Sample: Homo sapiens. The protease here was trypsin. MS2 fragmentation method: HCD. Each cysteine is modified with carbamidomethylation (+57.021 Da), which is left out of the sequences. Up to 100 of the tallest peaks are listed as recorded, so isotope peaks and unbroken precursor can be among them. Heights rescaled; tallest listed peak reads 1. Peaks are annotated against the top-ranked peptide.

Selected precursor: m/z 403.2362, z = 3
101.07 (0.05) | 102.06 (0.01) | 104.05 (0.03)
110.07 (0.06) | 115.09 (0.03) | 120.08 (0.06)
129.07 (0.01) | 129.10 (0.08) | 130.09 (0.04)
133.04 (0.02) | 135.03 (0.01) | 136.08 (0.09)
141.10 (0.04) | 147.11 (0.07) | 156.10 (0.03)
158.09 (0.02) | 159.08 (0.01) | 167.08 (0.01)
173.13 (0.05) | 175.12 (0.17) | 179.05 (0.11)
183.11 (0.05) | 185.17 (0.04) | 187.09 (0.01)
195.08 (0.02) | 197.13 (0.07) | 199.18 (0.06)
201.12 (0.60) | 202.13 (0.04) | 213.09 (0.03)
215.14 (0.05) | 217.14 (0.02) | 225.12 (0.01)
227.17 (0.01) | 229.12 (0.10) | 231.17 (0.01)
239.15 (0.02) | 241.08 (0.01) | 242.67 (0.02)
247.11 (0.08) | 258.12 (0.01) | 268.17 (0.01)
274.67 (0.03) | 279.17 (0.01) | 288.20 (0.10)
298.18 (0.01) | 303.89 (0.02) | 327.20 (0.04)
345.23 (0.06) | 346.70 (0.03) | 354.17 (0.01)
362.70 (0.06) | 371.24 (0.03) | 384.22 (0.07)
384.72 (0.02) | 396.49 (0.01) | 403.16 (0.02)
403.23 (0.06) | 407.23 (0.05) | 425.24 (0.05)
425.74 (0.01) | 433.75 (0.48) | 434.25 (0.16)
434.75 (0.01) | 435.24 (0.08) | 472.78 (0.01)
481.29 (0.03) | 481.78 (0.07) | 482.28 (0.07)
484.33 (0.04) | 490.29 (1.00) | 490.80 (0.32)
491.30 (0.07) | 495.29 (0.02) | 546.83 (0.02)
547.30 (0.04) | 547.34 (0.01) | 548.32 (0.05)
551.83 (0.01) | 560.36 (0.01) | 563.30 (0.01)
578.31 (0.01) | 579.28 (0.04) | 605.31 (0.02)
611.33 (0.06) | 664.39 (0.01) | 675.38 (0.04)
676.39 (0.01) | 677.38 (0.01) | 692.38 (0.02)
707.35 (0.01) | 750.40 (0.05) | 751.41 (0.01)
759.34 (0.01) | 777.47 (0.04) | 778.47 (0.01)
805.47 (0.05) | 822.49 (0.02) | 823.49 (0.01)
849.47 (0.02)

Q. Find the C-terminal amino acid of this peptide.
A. Arginine, i.e. R.

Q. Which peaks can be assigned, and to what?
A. 175.12 -> y1+ +R; 288.20 -> y2+ +I; 345.23 -> y3+ +G; 611.33 -> y5+ +EH; 384.22 -> y6++ +R; 433.75 -> y7++ +V; 490.29 -> y8++ +I; 327.20 -> y8+++; 546.83 -> y9++ +L; 229.12 -> b2+ +DL; 158.09 -> y1-NH3+; 750.40 -> y6-NH3+; 849.47 -> y7-NH3+; 425.24 -> y7-NH3++; 481.29 -> y8-H2O++; 481.78 -> y8-NH3++; 201.12 -> a2+; 199.18 -> internal LI-CO; 227.17 -> internal LI; 102.06 -> E immonium; 110.07 -> H immonium; 202.13 -> a2+ 13C; 384.72 -> y6++ 13C; 425.74 -> y7-NH3++ 13C; 434.25 -> y7++ 13C; 434.75 -> y7++ 13C2; 482.28 -> y8-NH3++ 13C; 490.80 -> y8++ 13C; 491.30 -> y8++ 13C2; 751.41 -> y6-NH3+ 13C

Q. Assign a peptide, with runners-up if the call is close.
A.
  DLIVREHGIR 99%